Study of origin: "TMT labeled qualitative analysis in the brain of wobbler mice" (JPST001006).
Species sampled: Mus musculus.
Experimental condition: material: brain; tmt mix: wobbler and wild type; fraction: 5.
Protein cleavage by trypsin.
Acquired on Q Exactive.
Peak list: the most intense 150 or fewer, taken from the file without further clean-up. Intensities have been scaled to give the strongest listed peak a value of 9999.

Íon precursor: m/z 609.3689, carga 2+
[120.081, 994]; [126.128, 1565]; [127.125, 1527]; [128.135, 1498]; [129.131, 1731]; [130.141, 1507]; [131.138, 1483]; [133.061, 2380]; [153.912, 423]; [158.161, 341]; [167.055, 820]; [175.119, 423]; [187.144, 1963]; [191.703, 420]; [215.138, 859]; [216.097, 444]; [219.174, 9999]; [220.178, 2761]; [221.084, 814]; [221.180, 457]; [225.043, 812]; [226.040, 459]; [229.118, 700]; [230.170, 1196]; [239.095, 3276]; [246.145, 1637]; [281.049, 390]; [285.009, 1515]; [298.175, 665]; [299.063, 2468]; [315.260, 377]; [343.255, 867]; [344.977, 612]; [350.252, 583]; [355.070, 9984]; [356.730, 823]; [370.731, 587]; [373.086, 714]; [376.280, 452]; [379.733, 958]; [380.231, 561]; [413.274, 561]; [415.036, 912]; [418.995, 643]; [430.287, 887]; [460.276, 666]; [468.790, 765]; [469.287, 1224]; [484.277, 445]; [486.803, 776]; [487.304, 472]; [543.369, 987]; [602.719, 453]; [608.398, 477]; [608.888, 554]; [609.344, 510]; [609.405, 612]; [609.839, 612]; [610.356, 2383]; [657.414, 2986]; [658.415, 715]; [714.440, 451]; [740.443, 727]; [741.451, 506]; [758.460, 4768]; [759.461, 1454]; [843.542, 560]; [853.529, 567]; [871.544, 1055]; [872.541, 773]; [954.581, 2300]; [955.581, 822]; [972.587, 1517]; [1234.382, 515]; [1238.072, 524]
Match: [TMT6plex]-ISLNTLTLN
Probability correct: 99%
Mods: a TMT 6/10/11-plex tag on the N-terminus
Precursor mass error: +0.2 ppm
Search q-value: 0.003
Order taken from the database: none
Peaks accounted for:
m/z 126.128: tag reporter
m/z 127.125: tag reporter
m/z 128.135: tag reporter
m/z 129.131: tag reporter
m/z 130.141: tag reporter
m/z 131.138: tag reporter
m/z 133.061: y1
m/z 229.118: y2-NH3
m/z 230.170: intact tag
m/z 246.145: y2
m/z 315.260: a1
m/z 343.255: b1
m/z 430.287: b2
m/z 460.276: y4
m/z 543.369: b3
m/z 657.414: b4
m/z 658.415: b4+i
m/z 740.443: b5-H2O
m/z 741.451: b5-H2O+i
m/z 758.460: b5
m/z 759.461: b5+i
m/z 853.529: b6-H2O
m/z 871.544: b6
m/z 872.541: b6+i
m/z 954.581: b7-H2O
m/z 955.581: b7-H2O+i
m/z 972.587: b7